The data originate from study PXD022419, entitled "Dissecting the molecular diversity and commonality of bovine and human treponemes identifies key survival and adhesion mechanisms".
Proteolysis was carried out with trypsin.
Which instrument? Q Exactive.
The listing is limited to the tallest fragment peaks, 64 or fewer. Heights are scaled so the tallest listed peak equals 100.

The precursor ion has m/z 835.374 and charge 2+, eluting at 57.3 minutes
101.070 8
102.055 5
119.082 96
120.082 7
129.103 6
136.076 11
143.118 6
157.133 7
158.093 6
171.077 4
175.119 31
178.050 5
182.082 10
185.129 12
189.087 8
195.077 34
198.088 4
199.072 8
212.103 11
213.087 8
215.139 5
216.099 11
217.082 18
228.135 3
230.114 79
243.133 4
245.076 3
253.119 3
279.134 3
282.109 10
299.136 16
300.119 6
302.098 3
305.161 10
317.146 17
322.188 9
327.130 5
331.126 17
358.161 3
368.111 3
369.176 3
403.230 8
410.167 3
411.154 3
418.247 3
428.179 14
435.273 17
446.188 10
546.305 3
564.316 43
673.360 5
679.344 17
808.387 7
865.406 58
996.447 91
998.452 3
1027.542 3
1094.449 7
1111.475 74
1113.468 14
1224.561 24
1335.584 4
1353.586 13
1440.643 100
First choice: TQSEIDMGEDELFR
Probability: 99%
Calculated mass: 1668.7301 Da | Matched intensity: 72% | Backbone bonds with an ion: 12 of 13 | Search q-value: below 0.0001 | Neutral mass: 1668.733 Da | Stretches of unproven order: T1-Q2
Assigned peaks:
101.070 8 Imm-Q
102.055 5 Imm-E
119.082 96 none
120.082 7 Imm-F
129.103 6 none
136.076 11 none
143.118 6 none
157.133 7 none
158.093 6 y1-NH3+
171.077 4 none
175.119 31 y1+
178.050 5 none
182.082 10 none
185.129 12 none
189.087 8 internal SE-CO
195.077 34 none
198.088 4 internal QS-H2O
199.072 8 internal SE-H2O
212.103 11 b2-H2O+
213.087 8 b2-NH3+
215.139 5 internal EI-CO
216.099 11 internal QS
217.082 18 internal SE
228.135 3 none
230.114 79 b2+
243.133 4 internal EI
245.076 3 internal ED
253.119 3 none
279.134 3 none
282.109 10 none
299.136 16 b3-H2O+
300.119 6 b3-NH3+
302.098 3 internal GED
305.161 10 y2-NH3+
317.146 17 b3+
322.188 9 y2+
327.130 5 none
331.126 17 none
358.161 3 internal EID
368.111 3 none
369.176 3 none
403.230 8 none
410.167 3 none
411.154 3 none
418.247 3 y3-NH3+
428.179 14 b4-H2O+
435.273 17 y3+
446.188 10 b4+
546.305 3 y4-H2O+
564.316 43 y4+
673.360 5 none
679.344 17 y5+
808.387 7 y6+
865.406 58 y7+
996.447 91 y8+
998.452 3 none
1027.542 3 none
1094.449 7 y9-NH3+
1111.475 74 y9+
1113.468 14 none
1224.561 24 y10+
1335.584 4 y11-H2O+
1353.586 13 none
1440.643 100 y12+